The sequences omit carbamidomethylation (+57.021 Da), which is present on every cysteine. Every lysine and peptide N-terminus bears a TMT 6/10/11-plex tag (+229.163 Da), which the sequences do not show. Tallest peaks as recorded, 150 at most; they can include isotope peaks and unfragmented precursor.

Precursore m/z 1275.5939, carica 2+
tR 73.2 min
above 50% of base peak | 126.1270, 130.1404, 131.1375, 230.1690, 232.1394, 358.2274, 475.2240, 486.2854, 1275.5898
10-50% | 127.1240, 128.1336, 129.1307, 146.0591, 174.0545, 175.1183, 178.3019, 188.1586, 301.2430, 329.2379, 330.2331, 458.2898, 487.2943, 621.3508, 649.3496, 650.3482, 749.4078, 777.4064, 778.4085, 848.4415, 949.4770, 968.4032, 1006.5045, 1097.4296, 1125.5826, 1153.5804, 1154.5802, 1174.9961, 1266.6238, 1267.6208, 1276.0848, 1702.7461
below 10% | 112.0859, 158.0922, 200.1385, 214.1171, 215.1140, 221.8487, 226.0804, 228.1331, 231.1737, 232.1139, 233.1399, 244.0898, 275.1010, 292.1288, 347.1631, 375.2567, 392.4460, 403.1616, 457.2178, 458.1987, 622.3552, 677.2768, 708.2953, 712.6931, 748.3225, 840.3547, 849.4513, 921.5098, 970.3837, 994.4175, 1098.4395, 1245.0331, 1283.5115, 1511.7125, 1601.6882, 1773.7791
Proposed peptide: QQYQATGFLWEQYSDQDGR as its M+1 isotope (0.50)
Peak identities: 230.1690 [cleaved tag], 232.1394 [y2], 358.2274 [b1], 475.2240 [y4], 130.1404 [reporter], 131.1375 [reporter], 126.1270 [reporter], 486.2854 [b2], 128.1336 [reporter], 127.1240 [reporter], 129.1307 [reporter], 330.2331 [a1], 777.4064 [b4], 649.3496 [b3], 848.4415 [b5], 175.1183 [y1], 1006.5045 [b7], 621.3508 [a3], 458.2898 [a2], 968.4032 [y8], 1154.5802 [b8 M+1], 1153.5804 [b8], 778.4085 [b4 M+1], 1125.5826 [a8], 650.3482 [b3 M+1], 749.4078 [a4], 677.2768 [y6], 1283.5115 [y10], 457.2178 [y4-18], 347.1631 [y3], 849.4513 [b5 M+1], 158.0922 [y1-17], 292.1288 [int. QY], 458.1987 [y4-17], 622.3552 [a3 M+1], 215.1140 [y2-17], 244.0898 [int. DQ], 231.1737 [cleaved tag M+1], 112.0859 [imm(R-17)]

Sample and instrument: The study covers Homo sapiens and Mus musculus. Experimental condition: method: TMT isobaric labelling, high pH reversed-phase fractionation, nanoLC-MS/MS DDA; fraction: fraction 11. The proteins were cleaved with trypsin. Ions fragmented via HCD.